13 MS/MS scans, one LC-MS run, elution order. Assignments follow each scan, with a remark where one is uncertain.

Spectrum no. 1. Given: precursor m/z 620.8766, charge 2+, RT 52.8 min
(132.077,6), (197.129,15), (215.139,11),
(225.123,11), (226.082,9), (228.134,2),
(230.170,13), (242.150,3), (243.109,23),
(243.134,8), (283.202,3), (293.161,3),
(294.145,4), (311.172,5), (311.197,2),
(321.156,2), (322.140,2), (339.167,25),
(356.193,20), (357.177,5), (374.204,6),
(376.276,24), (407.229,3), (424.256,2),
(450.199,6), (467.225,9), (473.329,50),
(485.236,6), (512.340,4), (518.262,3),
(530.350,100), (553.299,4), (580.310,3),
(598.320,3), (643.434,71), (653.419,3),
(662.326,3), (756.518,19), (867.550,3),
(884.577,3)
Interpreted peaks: 376.276 (y1 +K[+229.1629]), 473.329 (y2 +P), 530.350 (y3 +G), 643.434 (y4 +L), 756.518 (y5 +L), 884.577 (y6 +Q), 243.134 (b2 +EL), 357.177 (b3 +N), 485.236 (b4 +Q), 598.320 (b5 +L), 512.340 (y3-18), 867.550 (y6-17), 225.123 (b2-18), 339.167 (b3-18), 467.225 (b4-18), 580.310 (b5-18), 215.139 (a2), 228.134 (internal LN), 242.150 (internal QL), 243.109 (internal NQ), 356.193 (internal LNQ), 230.170 (whole tag)
Peptide: ELNQLLGPK[+229.1629] (0.99)

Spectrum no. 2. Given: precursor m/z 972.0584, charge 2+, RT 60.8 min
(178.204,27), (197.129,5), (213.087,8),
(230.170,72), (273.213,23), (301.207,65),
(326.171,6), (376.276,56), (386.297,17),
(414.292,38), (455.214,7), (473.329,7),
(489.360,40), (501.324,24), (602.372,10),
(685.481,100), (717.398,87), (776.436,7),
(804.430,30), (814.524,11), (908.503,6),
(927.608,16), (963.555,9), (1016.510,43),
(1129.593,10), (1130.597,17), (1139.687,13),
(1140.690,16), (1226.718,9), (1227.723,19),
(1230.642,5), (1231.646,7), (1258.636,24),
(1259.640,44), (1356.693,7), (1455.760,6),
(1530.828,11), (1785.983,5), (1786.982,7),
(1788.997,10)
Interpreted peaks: 376.276 (y1 +K[+229.1629]), 489.360 (y2 +L), 685.481 (y4 +PV), 814.524 (y5 +E), 927.608 (y6 +L), 1139.687 (y8 +PD), 1226.718 (y9 +S), 301.207 (b1 +[+229.1629]-A), 414.292 (b2 +I), 501.324 (b3 +S), 602.372 (b4 +T), 717.398 (b5 +D), 804.430 (b6 +S), 1016.510 (b8 +PD), 1129.593 (b9 +L), 1258.636 (b10 +E), 273.213 (a1), 386.297 (a2), 473.329 (a3), 776.436 (a6), 1230.642 (a10), 963.555 (precursor-17^2), 197.129 (internal PV), 213.087 (internal PD), 326.171 (internal PDL), 455.214 (internal PDLE), 230.170 (whole tag), 1140.690 (y8 iso1), 1231.646 (a10 iso1)
Peptide: [+229.1629]-AISTDSPDLEPVLK[+229.1629] (0.99)

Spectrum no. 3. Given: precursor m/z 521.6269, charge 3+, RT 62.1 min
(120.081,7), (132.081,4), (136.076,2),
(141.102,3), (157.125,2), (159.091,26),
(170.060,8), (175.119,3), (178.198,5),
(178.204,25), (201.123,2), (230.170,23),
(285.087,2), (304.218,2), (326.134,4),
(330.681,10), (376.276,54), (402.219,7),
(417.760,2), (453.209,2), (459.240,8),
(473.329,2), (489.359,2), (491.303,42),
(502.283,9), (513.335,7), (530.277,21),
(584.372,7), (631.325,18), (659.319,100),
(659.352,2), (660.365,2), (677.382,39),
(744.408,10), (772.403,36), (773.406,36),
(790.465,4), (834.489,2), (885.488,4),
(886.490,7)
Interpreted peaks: 376.276 (y1 +K[+229.1629]), 491.303 (y2 +D), 677.382 (y3 +W), 790.465 (y4 +I), 402.219 (b2 +[+229.1629]-GD), 459.240 (b3 +G), 530.277 (b4 +A), 659.319 (b5 +E), 772.403 (b6 +L), 885.488 (b7 +I), 330.681 (y3-17^2), 502.283 (a4), 631.325 (a5), 744.408 (a6), 159.091 (imm(W)), 230.170 (whole tag), 773.406 (b6 iso1), 886.490 (b7 iso1)
Peptide: [+229.1629]-GDGAELIWDK[+229.1629] as its M+1 isotope (0.99)

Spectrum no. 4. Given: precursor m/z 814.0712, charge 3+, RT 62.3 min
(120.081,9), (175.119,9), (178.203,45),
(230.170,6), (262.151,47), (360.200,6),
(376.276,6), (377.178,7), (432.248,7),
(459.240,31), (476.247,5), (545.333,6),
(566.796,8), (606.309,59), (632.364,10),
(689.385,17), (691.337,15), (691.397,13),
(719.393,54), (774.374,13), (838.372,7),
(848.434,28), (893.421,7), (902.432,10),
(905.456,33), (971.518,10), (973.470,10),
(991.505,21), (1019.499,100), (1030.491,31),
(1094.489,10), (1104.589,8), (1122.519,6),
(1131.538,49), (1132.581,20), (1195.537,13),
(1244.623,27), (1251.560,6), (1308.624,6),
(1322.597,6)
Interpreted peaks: 175.119 (y1 +R), 262.151 (y2 +S), 377.178 (y3 +N[+0.9840]), 476.247 (y4 +V), 691.337 (y6 +SQ), 838.372 (y7 +M[+15.9949]), 1094.489 (y10 +GAQ), 1195.537 (y11 +T), 1308.624 (y12 +I), 459.240 (b3 +[+229.1629]-GGD), 606.309 (b4 +F), 719.393 (b5 +L), 848.434 (b6 +E), 905.456 (b7 +G), 1019.499 (b8 +N), 1132.581 (b9 +I), 774.374 (y7-64), 902.432 (y8-64), 973.470 (y9-64), 1030.491 (y10-64), 1131.538 (y11-64), 1244.623 (y12-64), 691.397 (a5), 991.505 (a8), 1104.589 (a9), 120.081 (imm(F)), 230.170 (whole tag)
Peptide: [+229.1629]-GGDFLEGNIITGAQM[+15.9949]SQVN[+0.9840]SR (0.99)

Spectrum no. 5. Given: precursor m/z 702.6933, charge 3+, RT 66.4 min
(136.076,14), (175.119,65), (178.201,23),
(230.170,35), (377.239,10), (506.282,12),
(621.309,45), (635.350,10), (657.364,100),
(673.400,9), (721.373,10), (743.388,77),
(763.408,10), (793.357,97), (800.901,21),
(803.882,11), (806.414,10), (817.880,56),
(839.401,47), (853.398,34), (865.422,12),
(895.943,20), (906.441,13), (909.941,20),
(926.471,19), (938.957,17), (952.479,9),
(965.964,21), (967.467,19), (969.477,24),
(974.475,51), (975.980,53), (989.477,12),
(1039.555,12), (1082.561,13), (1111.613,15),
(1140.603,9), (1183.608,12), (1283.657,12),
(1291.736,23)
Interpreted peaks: no assignments
Peptide: no peptide assigned

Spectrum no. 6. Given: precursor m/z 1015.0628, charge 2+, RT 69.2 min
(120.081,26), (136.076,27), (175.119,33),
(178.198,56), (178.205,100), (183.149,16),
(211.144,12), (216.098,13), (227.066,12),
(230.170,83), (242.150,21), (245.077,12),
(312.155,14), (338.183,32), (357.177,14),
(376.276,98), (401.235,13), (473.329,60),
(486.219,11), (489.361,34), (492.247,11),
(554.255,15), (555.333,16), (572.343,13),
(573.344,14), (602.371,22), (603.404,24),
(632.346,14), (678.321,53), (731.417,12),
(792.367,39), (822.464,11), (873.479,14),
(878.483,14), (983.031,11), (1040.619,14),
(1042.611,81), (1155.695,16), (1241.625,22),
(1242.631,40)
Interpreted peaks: 376.276 (y1 +K[+229.1629]), 489.361 (y2 +I), 603.404 (y3 +N), 1042.611 (y7), 1155.695 (y8 +L), 245.077 (b2 +ED), 486.219 (b4 +IQ), 227.066 (b2-18), 357.177 (internal DIQ), 554.255 (internal PDNIN), 120.081 (imm(F)), 230.170 (whole tag)
Peptide: EDIQIQFLPDNINIK[+229.1629] (0.99)

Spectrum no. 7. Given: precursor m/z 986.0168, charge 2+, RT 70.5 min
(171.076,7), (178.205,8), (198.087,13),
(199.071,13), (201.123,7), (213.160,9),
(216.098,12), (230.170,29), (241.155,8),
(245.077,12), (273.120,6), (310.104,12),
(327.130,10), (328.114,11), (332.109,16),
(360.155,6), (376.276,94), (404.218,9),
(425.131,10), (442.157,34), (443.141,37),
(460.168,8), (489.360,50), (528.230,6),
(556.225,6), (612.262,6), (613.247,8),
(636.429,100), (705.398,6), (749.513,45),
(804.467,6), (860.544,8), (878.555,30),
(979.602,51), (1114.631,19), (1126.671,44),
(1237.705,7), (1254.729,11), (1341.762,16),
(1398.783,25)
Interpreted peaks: 376.276 (y1 +K[+229.1629]), 489.360 (y2 +I), 636.429 (y3 +F), 749.513 (y4 +I), 878.555 (y5 +E), 979.602 (y6 +T), 1126.671 (y7 +F), 1254.729 (y8 +Q), 1341.762 (y9 +S), 1398.783 (y10 +G), 216.098 (b2 +QS), 460.168 (b4 +ED), 860.544 (y5-18), 1237.705 (y8-17), 198.087 (b2-18), 199.071 (b2-17), 327.130 (b3-18), 328.114 (b3-17), 442.157 (b4-18), 443.141 (b4-17), 556.225 (b5-17), 612.262 (b6-18), 613.247 (b6-17), 245.077 (internal ED), 273.120 (internal GSQ), 332.109 (internal SED), 230.170 (whole tag)
Peptide: QSEDLGSQFTEIFIK[+229.1629] (0.99)

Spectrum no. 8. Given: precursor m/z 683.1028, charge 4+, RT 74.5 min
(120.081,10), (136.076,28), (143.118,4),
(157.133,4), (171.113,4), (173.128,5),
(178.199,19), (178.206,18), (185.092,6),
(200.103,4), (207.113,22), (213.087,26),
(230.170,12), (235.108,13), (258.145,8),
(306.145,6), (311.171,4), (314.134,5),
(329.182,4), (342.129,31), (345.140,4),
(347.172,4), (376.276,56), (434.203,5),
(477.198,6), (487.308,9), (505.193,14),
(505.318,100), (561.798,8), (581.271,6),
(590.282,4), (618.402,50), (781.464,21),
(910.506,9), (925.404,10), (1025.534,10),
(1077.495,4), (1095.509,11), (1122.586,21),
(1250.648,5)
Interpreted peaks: 376.276 (y1 +K[+229.1629]), 505.318 (y2 +E), 618.402 (y3 +I), 781.464 (y4 +Y), 910.506 (y5 +E), 1025.534 (y6 +D), 1122.586 (y7 +P), 561.798 (y7^2), 1250.648 (y9 +GA), 235.108 (b2 +SF), 306.145 (b3 +A), 434.203 (b4 +Q), 581.271 (b5 +F), 925.404 (b8 +SQE), 1095.509 (b10 +IG), 487.308 (y2-18), 1077.495 (b10-18), 207.113 (a2), 143.118 (internal IG-28), 171.113 (internal IG), 185.092 (internal PD-28), 200.103 (internal AQ), 213.087 (internal PD), 258.145 (internal SLG), 329.182 (internal GLAS), 342.129 (internal PDE), 345.140 (internal SQE), 347.172 (internal FAQ), 505.193 (internal PDEY), 120.081 (imm(F)), 136.076 (imm(Y)), 230.170 (whole tag)
Peptide: SFAQFSQEIGLASLGAPDEYIEK[+229.1629] (0.99)

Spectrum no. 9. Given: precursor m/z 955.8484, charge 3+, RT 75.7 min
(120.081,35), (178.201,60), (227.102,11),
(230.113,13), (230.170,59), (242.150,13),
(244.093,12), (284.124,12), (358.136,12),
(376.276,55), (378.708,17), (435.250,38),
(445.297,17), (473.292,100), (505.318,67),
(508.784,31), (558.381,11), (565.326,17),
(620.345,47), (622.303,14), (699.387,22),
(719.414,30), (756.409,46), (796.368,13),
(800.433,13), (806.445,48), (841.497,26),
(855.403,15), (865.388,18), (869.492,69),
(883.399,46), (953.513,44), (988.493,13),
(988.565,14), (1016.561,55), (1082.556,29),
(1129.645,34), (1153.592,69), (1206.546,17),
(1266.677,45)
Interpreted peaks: 376.276 (y1 +K[+229.1629]), 505.318 (y2 +E), 620.345 (y3 +D), 719.414 (y4 +V), 806.445 (y5 +S), 953.513 (y6 +F), 1082.556 (y7 +E), 1153.592 (y8 +A), 1266.677 (y9 +I), 473.292 (b2 +K[+229.1629]D), 699.387 (b4 +PE), 756.409 (b5 +G), 378.708 (b5^2), 869.492 (b6 +L), 435.250 (b6^2), 1016.561 (b7 +F), 508.784 (b7^2), 1129.645 (b8 +L), 565.326 (b8^2), 800.433 (b12^2), 445.297 (a2), 841.497 (a6), 988.565 (a7), 227.102 (internal PE), 242.150 (internal LQ), 244.093 (internal QD), 284.124 (internal PEG), 358.136 (internal QDN), 120.081 (imm(F)), 230.170 (whole tag)
Peptide: K[+229.1629]DPEGLFLQDNIIAEFSVDEK[+229.1629] (0.95)

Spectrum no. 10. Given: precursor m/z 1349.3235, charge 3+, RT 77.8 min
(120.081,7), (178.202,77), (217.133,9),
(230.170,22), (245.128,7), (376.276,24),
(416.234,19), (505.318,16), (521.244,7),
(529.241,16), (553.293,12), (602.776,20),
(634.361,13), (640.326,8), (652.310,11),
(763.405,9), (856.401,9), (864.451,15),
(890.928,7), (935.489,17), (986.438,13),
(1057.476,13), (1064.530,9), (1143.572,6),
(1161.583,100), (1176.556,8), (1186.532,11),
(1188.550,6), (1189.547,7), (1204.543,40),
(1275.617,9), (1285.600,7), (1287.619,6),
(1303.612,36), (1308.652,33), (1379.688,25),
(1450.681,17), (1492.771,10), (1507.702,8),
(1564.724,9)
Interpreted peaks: 376.276 (y1 +K[+229.1629]), 505.318 (y2 +E), 634.361 (y3 +E), 763.405 (y4 +E), 864.451 (y5 +T), 935.489 (y6 +A), 1064.530 (y7 +E), 1161.583 (y8 +P), 1308.652 (y9 +F), 1379.688 (y10 +A), 1492.771 (y11 +L), 416.234 (b2 +[+229.1629]-AD), 640.326 (b4 +H[+15.9949]A), 856.401 (b6 +SE), 1057.476 (b8 +NS), 529.241 (b8^2), 1204.543 (b9 +F), 602.776 (b9^2), 1303.612 (b10 +V), 652.310 (b10^2), 1450.681 (b11 +F), 1507.702 (b12 +G), 1564.724 (b13 +G), 1143.572 (y8-18), 1186.532 (b9-18), 1285.600 (b10-18), 1176.556 (a9), 1275.617 (a10), 217.133 (internal PF-28), 245.128 (internal PF), 120.081 (imm(F)), 230.170 (whole tag)
Peptide: [+229.1629]-ADH[+15.9949]ASENSFVFGGPFLTDESSLLAFPEATEEEK[+229.1629] (0.30)

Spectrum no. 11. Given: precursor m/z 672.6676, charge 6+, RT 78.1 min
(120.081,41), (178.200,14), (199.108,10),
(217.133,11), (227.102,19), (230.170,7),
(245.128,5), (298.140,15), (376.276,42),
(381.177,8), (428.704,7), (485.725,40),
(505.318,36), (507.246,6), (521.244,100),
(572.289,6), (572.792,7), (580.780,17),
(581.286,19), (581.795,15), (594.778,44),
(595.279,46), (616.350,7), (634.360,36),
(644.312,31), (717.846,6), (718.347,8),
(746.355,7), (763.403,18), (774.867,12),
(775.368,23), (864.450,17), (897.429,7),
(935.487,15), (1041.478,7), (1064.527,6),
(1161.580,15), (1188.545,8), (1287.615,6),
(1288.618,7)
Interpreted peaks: 376.276 (y1 +K[+229.1629]), 505.318 (y2 +E), 634.360 (y3 +E), 763.403 (y4 +E), 864.450 (y5 +T), 935.487 (y6 +A), 1064.527 (y7 +E), 1161.580 (y8 +P), 428.704 (b6^2), 485.725 (b7^2 +N), 1041.478 (b8 +A), 521.244 (b8^2), 1188.545 (b9 +F), 594.778 (b9^2), 1287.615 (b10 +V), 644.312 (b10^2), 717.846 (b11^2 +F), 746.355 (b12^2 +G), 774.867 (b13^2 +G), 616.350 (y3-18), 572.289 (y8-18^2), 199.108 (internal PE-28), 217.133 (internal PF-28), 227.102 (internal PE), 245.128 (internal PF), 298.140 (internal PEA), 120.081 (imm(F)), 230.170 (whole tag), 572.792 (y8-18^2 iso1), 595.279 (b9^2 iso1), 718.347 (b11^2 iso1), 775.368 (b13^2 iso1), 1288.618 (b10 iso1)
Peptide: [+229.1629]-ADHSSENAFVFGGPFLTDESSLLAFPEATEEEK[+229.1629] as its M+1 isotope (0.98)

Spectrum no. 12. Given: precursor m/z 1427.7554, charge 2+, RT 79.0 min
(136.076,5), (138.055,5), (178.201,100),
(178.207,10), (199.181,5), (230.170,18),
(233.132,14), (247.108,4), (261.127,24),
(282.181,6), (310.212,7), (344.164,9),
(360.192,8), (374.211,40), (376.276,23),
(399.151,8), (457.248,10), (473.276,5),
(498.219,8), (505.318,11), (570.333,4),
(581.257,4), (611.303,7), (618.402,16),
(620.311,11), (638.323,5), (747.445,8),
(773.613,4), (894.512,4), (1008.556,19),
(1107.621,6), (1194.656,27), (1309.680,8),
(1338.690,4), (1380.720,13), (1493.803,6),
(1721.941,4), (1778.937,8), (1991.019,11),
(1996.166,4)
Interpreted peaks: 376.276 (y1 +K[+229.1629]), 505.318 (y2 +E), 618.402 (y3 +I), 747.445 (y4 +E), 894.512 (y5 +F), 1008.556 (y6 +N), 1107.621 (y7 +V), 1194.656 (y8 +S), 1309.680 (y9 +D), 1380.720 (y10 +A), 1493.803 (y11 +I), 1778.937 (y14 +GEV), 1991.019 (y16 +PD), 261.127 (b2 +M[+15.9949]L), 374.211 (b3 +I), 638.323 (b5 +YT), 310.212 (b3-64), 473.276 (b4-64), 620.311 (b5-18), 233.132 (a2), 399.151 (internal PDGE), 498.219 (internal PDGEV), 611.303 (internal PDGEVI), 136.076 (imm(Y)), 230.170 (whole tag)
Peptide: M[+15.9949]LIYTILPDGEVIADSVNFEIEK[+229.1629] (0.99)

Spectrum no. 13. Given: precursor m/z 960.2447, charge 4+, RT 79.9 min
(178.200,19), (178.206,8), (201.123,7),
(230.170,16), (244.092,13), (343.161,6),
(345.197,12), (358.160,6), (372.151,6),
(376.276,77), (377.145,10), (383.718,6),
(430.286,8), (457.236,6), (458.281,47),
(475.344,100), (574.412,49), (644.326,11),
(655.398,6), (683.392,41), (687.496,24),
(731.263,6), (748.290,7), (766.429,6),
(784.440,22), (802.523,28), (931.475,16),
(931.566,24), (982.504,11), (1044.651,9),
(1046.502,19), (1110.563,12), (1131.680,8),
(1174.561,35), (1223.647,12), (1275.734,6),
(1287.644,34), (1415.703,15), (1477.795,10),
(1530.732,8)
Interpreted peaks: 376.276 (y1 +K[+229.1629]), 475.344 (y2 +V), 574.412 (y3 +V), 687.496 (y4 +L), 802.523 (y5 +D), 931.566 (y6 +E), 1044.651 (y7 +L), 1131.680 (y8 +S), 1275.734 (y10 +GS), 1477.795 (y12 +SD), 345.197 (b1 +[+229.1629]-D), 458.281 (b2 +L), 683.392 (b4 +PQ), 784.440 (b5 +T), 931.475 (b6 +M[+15.9949]), 1046.502 (b7 +D), 1174.561 (b8 +Q), 1287.644 (b9 +I), 1415.703 (b10 +Q), 1530.732 (b11 +D), 766.429 (b5-18), 982.504 (b7-64), 1110.563 (b8-64), 1223.647 (b9-64), 430.286 (a2), 655.398 (a4), 201.123 (internal IS), 244.092 (internal DQ), 343.161 (internal NDL), 358.160 (internal LED), 372.151 (internal QDQ), 377.145 (internal FND), 230.170 (whole tag)
Peptide: [+229.1629]-DLPQTM[+15.9949]DQIQDQFNDLVISDGSSLEDLVVK[+229.1629] as its M+1 isotope (0.98)

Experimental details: In terms of species, the sample is from Mus musculus. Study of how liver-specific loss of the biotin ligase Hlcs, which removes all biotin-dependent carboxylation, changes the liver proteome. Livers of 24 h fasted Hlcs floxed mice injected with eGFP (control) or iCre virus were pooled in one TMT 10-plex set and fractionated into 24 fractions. The digesting enzyme was trypsin. The instrument was Orbitrap Fusion Lumos, and the fragmentation method was HCD.